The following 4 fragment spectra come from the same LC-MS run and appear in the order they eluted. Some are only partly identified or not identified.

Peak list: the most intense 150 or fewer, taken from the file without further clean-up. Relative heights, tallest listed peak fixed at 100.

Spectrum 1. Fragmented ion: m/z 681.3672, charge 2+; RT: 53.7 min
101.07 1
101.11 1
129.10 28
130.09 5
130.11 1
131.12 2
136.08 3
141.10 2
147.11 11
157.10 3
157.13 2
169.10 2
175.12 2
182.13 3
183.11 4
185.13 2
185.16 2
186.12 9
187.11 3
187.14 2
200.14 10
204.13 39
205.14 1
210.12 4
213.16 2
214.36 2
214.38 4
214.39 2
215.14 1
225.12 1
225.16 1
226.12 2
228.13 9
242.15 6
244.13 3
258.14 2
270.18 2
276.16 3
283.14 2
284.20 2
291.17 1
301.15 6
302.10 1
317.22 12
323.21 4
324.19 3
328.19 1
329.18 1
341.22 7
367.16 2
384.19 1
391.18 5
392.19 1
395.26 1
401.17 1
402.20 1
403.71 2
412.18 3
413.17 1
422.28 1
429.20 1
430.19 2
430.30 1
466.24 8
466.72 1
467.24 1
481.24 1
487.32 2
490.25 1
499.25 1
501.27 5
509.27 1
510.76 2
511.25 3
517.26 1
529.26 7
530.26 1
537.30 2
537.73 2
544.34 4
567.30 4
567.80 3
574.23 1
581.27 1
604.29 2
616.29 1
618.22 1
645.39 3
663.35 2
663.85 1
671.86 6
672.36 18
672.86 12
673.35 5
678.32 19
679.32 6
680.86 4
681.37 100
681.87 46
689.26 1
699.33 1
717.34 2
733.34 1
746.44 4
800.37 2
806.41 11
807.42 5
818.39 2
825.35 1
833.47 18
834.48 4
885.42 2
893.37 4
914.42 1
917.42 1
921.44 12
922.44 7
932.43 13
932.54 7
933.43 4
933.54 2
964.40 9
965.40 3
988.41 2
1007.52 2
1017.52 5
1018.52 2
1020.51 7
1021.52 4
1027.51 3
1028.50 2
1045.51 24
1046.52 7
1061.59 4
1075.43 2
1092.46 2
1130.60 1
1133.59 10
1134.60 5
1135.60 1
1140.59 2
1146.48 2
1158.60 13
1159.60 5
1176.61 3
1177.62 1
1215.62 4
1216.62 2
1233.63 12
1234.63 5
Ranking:
1. QVLVDKPDYAGR at M+1 99%
Intensity explained: 45%; Neutral mass: 1360.720 Da (M+1 peak); Order not shown by the fragments: Q1-V2, Y9-G11
Ions assigned:
681.37,precursor^2 13C
681.87,precursor^2 13C2
678.32,y6
672.36,precursor-NH3^2
672.86,precursor-NH3^2 13C
921.44,y8
806.41,y7
1133.59,y10
200.14,a2
228.13,b2
466.24,y4
1020.51,y9
922.44,y8 13C
341.22,b3
671.86,precursor-H2O^2
679.32,y6 13C
1134.60,y10 13C
807.42,y7 13C
673.35,precursor-NH3^2 13C2
1021.52,y9 13C
323.21,b3-H2O
567.30,y10^2
680.86,precursor^2
210.12,b2-H2O
567.80,y10^2 13C
324.19,b3-NH3
136.08,immonium Y
175.12,y1
537.30,b5-H2O
510.76,y9^2
403.71,y7^2
422.28,b4-H2O
1135.60,y10 13C2
467.24,y4 13C
101.07,a1
581.27,y5
101.11,immonium K
328.19,internal-LVD

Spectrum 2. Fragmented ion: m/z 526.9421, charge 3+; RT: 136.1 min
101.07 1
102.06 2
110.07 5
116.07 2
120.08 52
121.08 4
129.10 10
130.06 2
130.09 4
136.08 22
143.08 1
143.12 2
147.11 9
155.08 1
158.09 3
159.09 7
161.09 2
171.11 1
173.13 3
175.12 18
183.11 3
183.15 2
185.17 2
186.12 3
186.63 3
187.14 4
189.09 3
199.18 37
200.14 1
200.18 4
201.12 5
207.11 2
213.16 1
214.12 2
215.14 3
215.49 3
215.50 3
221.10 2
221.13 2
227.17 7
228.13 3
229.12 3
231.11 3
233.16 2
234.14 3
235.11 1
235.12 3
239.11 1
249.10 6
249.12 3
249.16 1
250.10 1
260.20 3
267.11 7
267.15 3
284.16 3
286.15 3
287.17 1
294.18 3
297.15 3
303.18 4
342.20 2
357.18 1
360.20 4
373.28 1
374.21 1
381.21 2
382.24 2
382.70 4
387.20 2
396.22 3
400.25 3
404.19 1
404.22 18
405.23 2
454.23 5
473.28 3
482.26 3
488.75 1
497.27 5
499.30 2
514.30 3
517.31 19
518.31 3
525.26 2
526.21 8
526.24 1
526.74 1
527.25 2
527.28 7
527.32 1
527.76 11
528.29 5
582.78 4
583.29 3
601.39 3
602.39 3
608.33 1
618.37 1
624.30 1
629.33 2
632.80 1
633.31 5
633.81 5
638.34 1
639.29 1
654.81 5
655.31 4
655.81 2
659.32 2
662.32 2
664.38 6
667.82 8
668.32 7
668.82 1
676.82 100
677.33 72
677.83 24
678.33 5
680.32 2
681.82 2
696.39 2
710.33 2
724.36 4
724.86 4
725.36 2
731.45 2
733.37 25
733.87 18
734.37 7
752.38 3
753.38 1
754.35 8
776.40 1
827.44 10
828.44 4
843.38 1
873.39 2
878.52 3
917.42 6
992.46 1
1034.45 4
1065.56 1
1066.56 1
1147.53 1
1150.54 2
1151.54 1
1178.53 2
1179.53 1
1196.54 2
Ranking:
1. IISTISDYFLTQR and a sodium ion in place of a proton (+21.982 Da), position not fixed by the fragments 90%
Neutral mass: 1577.804 Da
Ions assigned:
676.82,y11^2
677.33,y11^2 13C
120.08,immonium F
199.18,a2
733.37,y12^2
677.83,y11^2 13C2
136.08,immonium Y
517.31,y4
175.12,y1
733.87,y12^2 13C
404.22,y3
827.44,y6
667.82,y11-H2O^2
734.37,y12^2 13C2
227.17,b2
668.32,y11-H2O^2 13C
664.38,y5
633.81,y10^2 13C
201.12,internal-IS
678.33,y11^2 13C3
633.31,y10^2
303.18,y2
121.08,immonium F 13C
1034.45,y8-NH3
724.36,y12-H2O^2
582.78,y9^2
187.14,internal-TI-CO
828.44,y6 13C
200.18,a2 13C
724.86,y12-H2O^2 13C
752.38,b7
583.29,y9^2 13C
183.11,internal-IS-H2O
173.13,internal-IS-CO
158.09,y1-NH3
189.09,internal-ST
215.14,internal-TI
518.31,y4 13C
286.15,y2-NH3
405.23,y3 13C
499.30,y4-H2O
387.20,y3-NH3
161.09,internal-ST-CO
725.36,y12-H2O^2 13C2
101.07,immonium Q
668.82,y11-H2O^2 13C2
1147.53,y9-NH3
753.38,b7 13C

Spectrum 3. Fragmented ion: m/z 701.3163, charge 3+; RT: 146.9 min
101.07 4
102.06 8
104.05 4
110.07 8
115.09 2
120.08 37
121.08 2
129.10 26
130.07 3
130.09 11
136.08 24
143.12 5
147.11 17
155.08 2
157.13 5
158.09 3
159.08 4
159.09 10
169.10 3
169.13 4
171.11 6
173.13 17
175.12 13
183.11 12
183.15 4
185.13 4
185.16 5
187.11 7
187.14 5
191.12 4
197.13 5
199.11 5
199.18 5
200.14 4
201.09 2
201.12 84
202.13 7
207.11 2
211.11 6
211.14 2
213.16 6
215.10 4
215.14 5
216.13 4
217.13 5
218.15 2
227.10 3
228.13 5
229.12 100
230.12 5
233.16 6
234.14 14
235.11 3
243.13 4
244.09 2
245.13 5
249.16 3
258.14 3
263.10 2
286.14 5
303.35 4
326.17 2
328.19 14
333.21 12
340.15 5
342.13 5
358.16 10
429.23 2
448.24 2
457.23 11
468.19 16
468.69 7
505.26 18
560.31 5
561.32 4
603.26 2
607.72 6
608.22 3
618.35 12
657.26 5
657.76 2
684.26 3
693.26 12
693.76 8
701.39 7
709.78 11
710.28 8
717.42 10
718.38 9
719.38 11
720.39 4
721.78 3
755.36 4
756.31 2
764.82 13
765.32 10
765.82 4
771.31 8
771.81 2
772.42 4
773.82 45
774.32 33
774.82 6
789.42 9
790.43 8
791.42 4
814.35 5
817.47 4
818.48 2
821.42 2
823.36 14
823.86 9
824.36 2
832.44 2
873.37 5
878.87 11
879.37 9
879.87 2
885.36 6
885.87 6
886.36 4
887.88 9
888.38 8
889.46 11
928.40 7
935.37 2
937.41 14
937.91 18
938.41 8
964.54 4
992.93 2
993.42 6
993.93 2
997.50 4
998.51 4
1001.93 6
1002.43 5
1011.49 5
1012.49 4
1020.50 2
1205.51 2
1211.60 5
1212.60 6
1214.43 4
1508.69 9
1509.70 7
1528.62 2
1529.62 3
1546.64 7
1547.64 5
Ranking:
1. VEVEVPEDYMGDVIGDVAK and a calcium ion in place of two protons (+37.947 Da), position not fixed by the fragments 40%
Neutral mass: 2100.927 Da
Ions assigned:
229.12,b2
201.12,a2
773.82,y14^2
774.32,y14^2 13C
129.10,y1-H2O
136.08,immonium Y
937.91,y17^2 13C
147.11,y1
823.36,y15^2
328.19,b3
937.41,y17^2
764.82,y14-H2O^2
457.23,b4
878.87,y16-H2O^2
130.09,y1-NH3
358.16,internal-EVE
765.32,y14-H2O^2 13C
823.86,y15^2 13C
887.88,y16^2
879.37,y16-H2O^2 13C
888.38,y16^2 13C
102.06,immonium E
938.41,y17^2 13C2
202.13,a2 13C
1546.64,y14
187.11,internal-DV-CO
928.40,y17-H2O^2
211.11,b2-H2O
774.82,y14^2 13C2
171.11,internal-IG
993.42,y18-NH3^2
213.16,internal-VI
1001.93,y18^2
340.15,internal-EVE-H2O
185.16,internal-VI-CO
230.12,b2 13C
286.14,internal-IGD
814.35,y15-H2O^2
1002.43,y18^2 13C
1547.64,y14 13C
197.13,internal-VP
199.11,internal-PE-CO
143.12,internal-IG-CO
169.13,internal-VP-CO
765.82,y14-H2O^2 13C2
215.10,internal-DV
104.05,immonium M
200.14,y2-H2O
1529.62,y14-NH3
227.10,internal-PE
935.37,b8
824.36,y15^2 13C2
326.17,internal-EVP
992.93,y18-H2O^2
879.87,y16-H2O^2 13C2
429.23,a4
218.15,y2
1528.62,y14-H2O

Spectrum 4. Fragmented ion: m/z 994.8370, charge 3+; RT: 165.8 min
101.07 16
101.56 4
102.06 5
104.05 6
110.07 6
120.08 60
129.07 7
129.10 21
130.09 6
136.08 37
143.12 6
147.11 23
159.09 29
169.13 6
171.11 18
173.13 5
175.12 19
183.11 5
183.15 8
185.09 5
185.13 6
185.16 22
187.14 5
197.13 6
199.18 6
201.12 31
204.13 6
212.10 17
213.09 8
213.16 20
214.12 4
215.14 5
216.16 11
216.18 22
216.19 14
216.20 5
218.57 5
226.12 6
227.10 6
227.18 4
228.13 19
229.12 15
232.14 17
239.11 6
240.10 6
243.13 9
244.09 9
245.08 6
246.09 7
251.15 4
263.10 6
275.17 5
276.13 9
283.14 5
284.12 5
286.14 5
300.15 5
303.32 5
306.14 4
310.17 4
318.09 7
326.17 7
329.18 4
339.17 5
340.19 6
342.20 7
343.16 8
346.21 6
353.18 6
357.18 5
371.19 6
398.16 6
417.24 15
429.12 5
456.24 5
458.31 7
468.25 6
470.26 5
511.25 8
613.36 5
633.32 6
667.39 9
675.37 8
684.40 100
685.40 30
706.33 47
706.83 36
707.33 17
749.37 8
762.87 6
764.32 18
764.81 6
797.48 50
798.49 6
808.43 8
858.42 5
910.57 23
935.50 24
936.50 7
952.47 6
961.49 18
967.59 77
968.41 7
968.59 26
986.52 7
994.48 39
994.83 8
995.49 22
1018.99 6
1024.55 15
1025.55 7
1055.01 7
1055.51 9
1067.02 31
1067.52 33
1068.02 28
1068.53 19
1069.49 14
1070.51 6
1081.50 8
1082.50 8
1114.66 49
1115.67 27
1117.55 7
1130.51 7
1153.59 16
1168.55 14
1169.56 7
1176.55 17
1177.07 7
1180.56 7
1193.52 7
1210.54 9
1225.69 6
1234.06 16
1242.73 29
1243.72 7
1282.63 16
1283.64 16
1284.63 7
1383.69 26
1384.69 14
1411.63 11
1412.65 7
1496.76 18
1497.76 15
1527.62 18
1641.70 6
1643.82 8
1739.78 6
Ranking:
1. ENEDVMHLIESDDLVQFGIIPELIGR at M+1 99%
Intensity explained: 34%; Neutral mass: 2981.489 Da (M+1 peak); Order not shown by the fragments: E1-N2, E3-L8, S11-D13, L14-V15, P21-E22
Ions assigned:
684.40,y6
967.59,y9
120.08,immonium F
797.48,y7
1114.66,y10
685.40,y6 13C
1242.73,y11
1115.67,y10 13C
968.59,y9 13C
910.57,y8
175.12,y1
1527.62,b13
764.32,b13^2
232.14,y2
101.07,immonium Q
244.09,b2
1210.54,b10
1081.50,b9
1082.50,b9 13C
318.09,internal-SDD
1243.72,y11 13C
458.31,y4
1193.52,b10-NH3
968.41,b8
104.05,immonium M
340.19,internal-IPE
1739.78,b15
1225.69,y11-NH3
798.49,y7 13C
764.81,b13^2 13C
110.07,immonium H
456.24,internal-DLVQ
102.06,a1

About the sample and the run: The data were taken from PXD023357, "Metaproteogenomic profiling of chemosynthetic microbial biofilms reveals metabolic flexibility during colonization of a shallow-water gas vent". The sample: organism: microbial mat metagenome (Epsilon- and Gammaproteobacteria); material: filamentous microbial biofilm; setting: shallow-water marine gas vent, about 3 m depth; extract: total protein, Laemmli buffer and urea, in-gel trypsin digest; method: label-free nanoLC-MS/MS, C18, Q Exactive HF, data-dependent acquisition. Digestion was done with trypsin.